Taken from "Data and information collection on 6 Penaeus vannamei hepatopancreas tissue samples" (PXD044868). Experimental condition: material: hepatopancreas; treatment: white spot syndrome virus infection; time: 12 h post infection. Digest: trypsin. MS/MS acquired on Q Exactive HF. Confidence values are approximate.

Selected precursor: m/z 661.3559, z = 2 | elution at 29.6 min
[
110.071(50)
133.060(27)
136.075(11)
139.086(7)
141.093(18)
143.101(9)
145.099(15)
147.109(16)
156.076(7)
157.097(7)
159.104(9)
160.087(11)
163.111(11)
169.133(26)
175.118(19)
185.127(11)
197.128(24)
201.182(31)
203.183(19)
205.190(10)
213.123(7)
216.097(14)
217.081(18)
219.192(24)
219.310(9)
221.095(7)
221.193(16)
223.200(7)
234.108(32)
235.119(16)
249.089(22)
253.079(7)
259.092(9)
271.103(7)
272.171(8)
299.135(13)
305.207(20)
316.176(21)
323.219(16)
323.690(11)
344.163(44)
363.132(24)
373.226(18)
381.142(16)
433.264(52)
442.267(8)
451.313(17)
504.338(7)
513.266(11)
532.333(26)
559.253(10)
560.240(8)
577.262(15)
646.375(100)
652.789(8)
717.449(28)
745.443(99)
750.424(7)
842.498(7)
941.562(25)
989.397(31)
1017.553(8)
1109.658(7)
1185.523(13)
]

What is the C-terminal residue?
The residue is asparagine (N).

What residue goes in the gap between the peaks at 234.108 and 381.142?
Delta = 147.034; match: methionine (M) with oxidation (residue mass 147.035).

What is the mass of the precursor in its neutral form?
Neutral mass = 2 × (m/z − 1.00728) = 1320.697 Da.

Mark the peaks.
133.060 → y1
234.108 → y2
381.142 → y3
577.262 → y5
433.264 → b1
532.333 → b2
646.375 → b3
745.443 → b4
842.498 → b5
941.562 → b6
216.097 → y2-H2O
217.081 → y2-NH3
363.132 → y3-H2O
513.266 → y5-CH4SO
559.253 → y5-H2O
560.240 → y5-NH3
504.338 → a2
717.449 → a4
344.163 → internal PVM(+15.99)

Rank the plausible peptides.
(+304.21)-QVNVPVM(+15.99)TN, probability 99%